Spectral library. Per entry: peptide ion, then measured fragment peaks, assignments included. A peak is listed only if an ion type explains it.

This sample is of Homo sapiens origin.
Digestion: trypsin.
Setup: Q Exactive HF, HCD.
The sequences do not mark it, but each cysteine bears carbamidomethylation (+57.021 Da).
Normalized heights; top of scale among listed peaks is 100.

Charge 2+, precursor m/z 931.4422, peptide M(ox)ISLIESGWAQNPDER
175.119 27 y1
197.128 13 b2-CH4SO
201.123 14 int IS
233.132 99 a2
243.134 7 int IE
261.126 65 b2
284.160 12 b3-CH4SO
304.161 58 y2
314.207 8 int ISL
330.148 38 b3-H2O
348.159 44 b3
397.243 7 b4-CH4SO
443.232 40 b4-H2O
461.241 20 b4
516.240 33 y4
546.332 8 a5
574.327 8 b5
613.262 7 y5-NH3
630.284 31 y5
758.342 18 y6
829.378 34 y7
1015.455 24 y8
1072.481 37 y9
1159.511 65 y10
1270.549 14 y11-H2O
1288.553 100 y11
1401.638 61 y12
1514.713 18 y13
1601.750 30 y14
Est. probability: 0.99

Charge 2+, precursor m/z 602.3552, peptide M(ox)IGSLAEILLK
129.102 11 y1-H2O
130.086 7 y1-NH3
147.112 17 y1
173.128 7 int SL-CO
197.128 5 b2-CH4SO
201.123 5 int SL
233.131 100 a2
254.149 5 b3-CH4SO
260.196 13 y2
261.126 15 b2
314.170 7 int LAE
318.148 9 b3
373.280 12 y3
427.254 5 int LAEI
486.364 8 y4
570.354 7 precursor-CH4SO^2+
615.408 6 y5
686.443 15 y6
767.428 4 b8-CH4SO
799.525 7 y7
886.559 8 y8
943.580 46 y9
Est. probability: 0.99

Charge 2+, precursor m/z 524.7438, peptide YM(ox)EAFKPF
120.081 42 F immonium
136.076 100 Y immonium
247.108 15 b2-CH4SO
263.139 52 y2
311.106 11 b2
348.122 8 int M(ox)EA
348.157 8 int EAF
391.234 11 y3
440.148 7 b3
738.382 6 y6
Est. probability: 0.98